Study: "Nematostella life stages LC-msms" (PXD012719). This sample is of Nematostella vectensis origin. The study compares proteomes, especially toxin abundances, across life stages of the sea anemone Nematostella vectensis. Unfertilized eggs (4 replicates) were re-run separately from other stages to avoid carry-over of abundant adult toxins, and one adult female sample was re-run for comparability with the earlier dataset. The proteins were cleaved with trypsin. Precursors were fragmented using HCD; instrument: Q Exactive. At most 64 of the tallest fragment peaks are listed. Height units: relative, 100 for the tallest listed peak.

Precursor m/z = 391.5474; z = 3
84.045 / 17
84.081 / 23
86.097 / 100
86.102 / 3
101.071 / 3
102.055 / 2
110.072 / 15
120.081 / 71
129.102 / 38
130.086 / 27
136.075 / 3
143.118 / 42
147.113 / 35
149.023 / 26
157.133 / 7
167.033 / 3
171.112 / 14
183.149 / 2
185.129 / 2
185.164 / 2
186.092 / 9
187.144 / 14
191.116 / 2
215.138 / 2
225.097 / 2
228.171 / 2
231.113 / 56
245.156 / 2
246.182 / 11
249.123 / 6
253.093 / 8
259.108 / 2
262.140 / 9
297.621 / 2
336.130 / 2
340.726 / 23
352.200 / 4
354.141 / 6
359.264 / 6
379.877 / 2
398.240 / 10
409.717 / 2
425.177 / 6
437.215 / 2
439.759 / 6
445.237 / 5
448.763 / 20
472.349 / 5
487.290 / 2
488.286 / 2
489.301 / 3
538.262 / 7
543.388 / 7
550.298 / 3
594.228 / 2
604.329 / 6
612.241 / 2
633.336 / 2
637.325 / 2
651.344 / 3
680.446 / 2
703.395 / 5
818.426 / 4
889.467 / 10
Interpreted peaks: {"147.11": "y1", "246.18": "y2", "359.26": "y3", "472.35": "y4", "543.39": "y5", "680.45": "y6", "340.73": "y6²⁺", "398.24": "y7²⁺", "448.76": "y8²⁺", "129.10": "y1-H2O", "130.09": "y1-NH3", "228.17": "y2-H2O", "439.76": "y8-H2O²⁺", "259.11": "b2-H2O", "612.24": "b5-H2O", "102.06": "a1", "249.12": "a2", "157.13": "internal-AL-CO", "185.13": "internal-AL", "225.10": "internal-DH-CO", "253.09": "internal-DH", "336.13": "internal-TDH-H2O", "354.14": "internal-TDH", "425.18": "internal-TDHA", "437.22": "internal-DHAL", "84.05": "immonium E-H2O", "84.08": "immonium K-NH3", "86.10": "immonium L/I", "110.07": "immonium H", "120.08": "immonium F"}
Suggested sequence: EFTDHALIVK 99%
Modifications: none
Matched intensity: 65%
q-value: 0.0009
Protein: branched-chain-amino-acid transaminase (NEMVEDRAFT_v1g3122, A7T3T9)
Taxon: Nematostella vectensis
Neutral mass: 1171.620 Da
Residues the ladder does not order: E1-F2